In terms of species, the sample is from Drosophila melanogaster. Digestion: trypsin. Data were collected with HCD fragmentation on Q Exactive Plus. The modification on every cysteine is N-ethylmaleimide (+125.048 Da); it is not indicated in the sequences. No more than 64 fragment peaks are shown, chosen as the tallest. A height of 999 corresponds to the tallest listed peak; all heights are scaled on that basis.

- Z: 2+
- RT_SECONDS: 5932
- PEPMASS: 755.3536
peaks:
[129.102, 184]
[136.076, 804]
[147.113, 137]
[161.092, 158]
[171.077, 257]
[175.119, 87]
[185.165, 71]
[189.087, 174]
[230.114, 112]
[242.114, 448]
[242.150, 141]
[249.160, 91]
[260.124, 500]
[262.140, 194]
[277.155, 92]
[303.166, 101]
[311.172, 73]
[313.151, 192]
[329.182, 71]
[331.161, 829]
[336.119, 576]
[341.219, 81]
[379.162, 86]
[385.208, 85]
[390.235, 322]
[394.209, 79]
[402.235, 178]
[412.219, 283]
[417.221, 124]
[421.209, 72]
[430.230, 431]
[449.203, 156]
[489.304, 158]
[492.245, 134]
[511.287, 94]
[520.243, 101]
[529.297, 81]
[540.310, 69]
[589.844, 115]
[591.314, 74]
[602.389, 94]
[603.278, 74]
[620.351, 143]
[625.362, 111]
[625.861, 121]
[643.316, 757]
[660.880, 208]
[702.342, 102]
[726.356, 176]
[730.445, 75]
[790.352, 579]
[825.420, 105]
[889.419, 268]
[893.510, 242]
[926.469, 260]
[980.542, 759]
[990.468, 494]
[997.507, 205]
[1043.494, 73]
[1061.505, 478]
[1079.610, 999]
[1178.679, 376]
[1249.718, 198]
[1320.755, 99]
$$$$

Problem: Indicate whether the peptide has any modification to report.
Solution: The answer is yes: oxidation on M8.

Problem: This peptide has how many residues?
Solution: Peptide length = 14 residues.

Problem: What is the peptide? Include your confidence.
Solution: GDYLATVM(ox)PEGANR
Conf.: 99%

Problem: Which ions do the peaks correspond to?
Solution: Y immonium at 136.08, y1 at 175.12, b3 at 336.12, y4 at 417.22, a4 at 421.21, b4 at 449.20, a5 at 492.25, b5 at 520.24, b6-H2O at 603.28, y6 at 643.32, b7-H2O at 702.34, y7-CH4SO at 726.36, y7 at 790.35, y8-CH4SO at 825.42, y8 at 889.42, y9-CH4SO at 926.47, y9 at 990.47, y10-CH4SO at 997.51, y10-H2O at 1043.49, y10 at 1061.51
Probably co-isolated: TSAAVVSYQLVKDK/2 at m/z 754.92, with y1 at 147.11, b2 at 189.09, b3 at 260.12, y2 at 262.14, b4 at 331.16, y3 at 390.24, b5 at 430.23, y4 at 489.30, b6 at 529.30, y5 at 602.39, y6 at 730.45, y7 at 893.51, y8 at 980.54, y9 at 1079.61, y10 at 1178.68, y11 at 1249.72, y12 at 1320.76